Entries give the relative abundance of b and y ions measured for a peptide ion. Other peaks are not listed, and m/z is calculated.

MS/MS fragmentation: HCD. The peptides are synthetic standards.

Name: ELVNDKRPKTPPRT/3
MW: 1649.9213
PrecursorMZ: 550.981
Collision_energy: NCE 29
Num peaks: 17
120.0655 3 y1
235.6397 3 y4²⁺
243.1339 43 b2
342.2024 6 b3
373.2194 1 y3
398.7374 7 y7²⁺
428.2378 4 b7²⁺
470.2722 65 y4
476.7880 13 y8²⁺
540.8354 100 y9²⁺
571.3198 4 y5
598.3489 25 y10²⁺
655.3704 100 y11²⁺
704.9046 98 y12²⁺
761.4467 4 y13²⁺
796.4676 8 y7
855.4683 1 b7

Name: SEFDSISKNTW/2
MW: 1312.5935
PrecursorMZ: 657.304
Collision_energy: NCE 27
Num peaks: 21
205.0972 46 y1
217.0819 100 b2
306.1448 21 y2
364.1503 16 b3
420.1878 4 y3
479.1772 15 b4
504.7353 3 b9²⁺
548.2827 17 y4
549.2667 11 y9²⁺
555.2591 8 b10²⁺
566.2093 11 b5
635.3148 67 y5
679.2933 6 b6
748.3988 24 y6
766.3254 4 b7
835.4308 45 y7
894.4203 7 b8
950.4578 47 y8
1008.4633 22 b9
1097.5262 53 y9
1109.5110 45 b10

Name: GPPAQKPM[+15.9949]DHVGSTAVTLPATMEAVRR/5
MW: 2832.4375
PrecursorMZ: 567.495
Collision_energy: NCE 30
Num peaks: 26
155.0815 10 b2
175.1190 7 y1
252.1343 1 b3
323.1714 1 b4
344.1869 15 y9³⁺
431.7318 5 y7²⁺
451.2299 2 b5
467.2504 10 y8²⁺
515.7767 100 y9²⁺
564.2787 3 b17³⁺
572.3188 12 y10²⁺
587.7873 1 b11²⁺
622.8427 30 y11²⁺
634.3243 1 b19³⁺
659.8141 4 b13²⁺
672.3768 9 y12²⁺
707.8954 3 y13²⁺
710.3379 4 b14²⁺
735.3661 1 b22³⁺
745.8564 19 b15²⁺
752.3806 5 y21³⁺
795.3907 14 b16²⁺
830.4460 12 y16²⁺
845.9145 6 b17²⁺
862.4564 1 y7
879.9802 1 y17²⁺

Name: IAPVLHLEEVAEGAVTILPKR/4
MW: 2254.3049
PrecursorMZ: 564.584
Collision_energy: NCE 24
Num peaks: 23
185.1284 22 b2
364.2449 4 y6²⁺
400.2667 5 y3
413.7791 2 y7²⁺
477.8084 5 y9²⁺
513.3508 5 y4
542.3297 5 y10²⁺
577.8482 7 y11²⁺
588.0001 2 y16³⁺
625.6948 4 y17³⁺
626.4348 4 y5
627.3824 2 y12²⁺
658.7176 3 y18³⁺
691.0685 100 y19³⁺
691.9037 2 y13²⁺
714.7476 15 y20³⁺
727.4825 9 y6
756.4250 3 y14²⁺
812.9670 2 y15²⁺
826.5509 2 y7
881.4965 2 y16²⁺
938.0386 1 y17²⁺
954.6095 1 y9

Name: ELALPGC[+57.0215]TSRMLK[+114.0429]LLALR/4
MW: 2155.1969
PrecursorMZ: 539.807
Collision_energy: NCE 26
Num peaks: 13
243.1339 2 b2
314.1711 3 b3
359.2401 3 y3
427.2551 1 b4
472.3242 3 y4
577.3237 100 y14³⁺
585.4083 3 y5
615.0183 5 y15³⁺
657.9056 2 y10²⁺
708.4294 3 y11²⁺
788.4447 2 y12²⁺
816.9554 2 y13²⁺
865.4818 3 y14²⁺

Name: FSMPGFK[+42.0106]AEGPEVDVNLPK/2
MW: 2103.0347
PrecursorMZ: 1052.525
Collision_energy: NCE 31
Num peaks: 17
147.1128 7 y1
235.1077 8 b2
244.1656 100 y2
357.2496 8 y3
471.2926 23 y4
570.3610 20 y5
685.3879 8 y6
784.4564 7 y7
837.3964 8 b7
869.9542 82 y16²⁺
935.4744 14 y17²⁺
1010.5517 23 y9
1067.5731 66 y10
1196.6157 34 y11
1267.6528 65 y12
1437.7584 14 y13
1738.9010 7 y16

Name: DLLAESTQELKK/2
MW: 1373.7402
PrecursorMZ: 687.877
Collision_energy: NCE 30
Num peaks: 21
147.1128 16 y1
229.1183 100 b2
275.2078 15 y2
342.2024 57 b3
388.2918 10 y3
413.2395 18 b4
481.7613 7 y8²⁺
517.2798 26 y9²⁺
542.2820 7 b5
573.8219 66 y10²⁺
629.3141 1 b6
630.3639 9 y11²⁺
645.3930 7 y5
746.4407 12 y6
833.4727 48 y7
858.4203 1 b8
962.5153 64 y8
987.4630 5 b9
1033.5524 100 y9
1100.5470 1 b10
1146.6365 28 y10

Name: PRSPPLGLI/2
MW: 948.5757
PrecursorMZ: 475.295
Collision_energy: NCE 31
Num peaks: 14
132.1019 19 y1
219.6266 1 b4²⁺
245.1860 8 y2
254.1611 9 b2
268.1530 4 b5²⁺
324.6950 2 b6²⁺
341.1932 4 b3
353.2057 10 b7²⁺
409.7478 4 b8²⁺
438.2459 1 b4
609.3970 1 y6
648.3828 13 b6
705.4042 100 b7
818.4883 26 b8

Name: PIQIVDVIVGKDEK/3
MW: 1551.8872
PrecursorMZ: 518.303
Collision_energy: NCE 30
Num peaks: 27
147.1128 9 y1
211.1441 26 b2
276.1554 31 y2
288.6530 1 y5²⁺
338.1872 16 y6²⁺
339.2027 40 b3
391.1823 10 y3
394.7292 8 y7²⁺
444.2635 9 y8²⁺
452.2867 24 b4
501.7769 5 y9²⁺
519.2773 8 y4
551.3552 11 b5
576.2988 69 y5
607.8531 13 y11²⁺
639.3768 15 b12²⁺
666.3821 67 b6
671.8824 28 y12²⁺
675.3672 100 y6
728.4245 12 y13²⁺
765.4505 40 b7
788.4512 32 y7
878.5346 9 b8
887.5197 9 y8
1002.5466 19 y9
1101.6150 16 y10
1214.6991 5 y11

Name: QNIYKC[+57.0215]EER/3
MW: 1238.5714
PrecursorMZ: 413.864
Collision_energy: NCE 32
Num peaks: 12
175.1190 24 y1
243.1088 4 b2
297.1210 4 y4²⁺
304.1616 34 y2
361.1685 30 y5²⁺
433.2041 25 y3
442.7002 25 y6²⁺
499.2422 4 y7²⁺
556.2637 2 y8²⁺
593.2348 100 y4
721.3298 29 y5
884.3931 17 y6

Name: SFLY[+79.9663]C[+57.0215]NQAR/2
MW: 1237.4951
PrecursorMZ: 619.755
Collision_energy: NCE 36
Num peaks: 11
175.1190 28 y1
235.1077 58 b2
246.1561 16 y2
348.1918 5 b3
374.2146 10 y3
488.2576 19 y4
502.7046 8 y7²⁺
591.2214 2 b4
648.2882 68 y5
891.3179 100 y6
1004.4019 59 y7

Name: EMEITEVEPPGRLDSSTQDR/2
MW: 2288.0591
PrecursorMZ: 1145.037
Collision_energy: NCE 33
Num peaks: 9
175.1190 44 y1
390.1329 6 b3
664.8313 100 y12²⁺
693.3162 56 y6
778.8868 12 y14²⁺
950.4739 12 y17²⁺
1080.5155 12 y19²⁺
1328.6553 6 y12
1596.7574 12 b14

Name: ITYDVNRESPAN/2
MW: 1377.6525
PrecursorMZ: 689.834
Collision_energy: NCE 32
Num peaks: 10
215.1390 46 b2
378.2024 3 b3
394.1883 2 y7²⁺
493.2293 7 b4
501.2360 19 y9²⁺
582.7676 100 y10²⁺
633.2914 60 y11²⁺
1001.4647 64 y9
1164.5280 64 y10
1265.5757 12 y11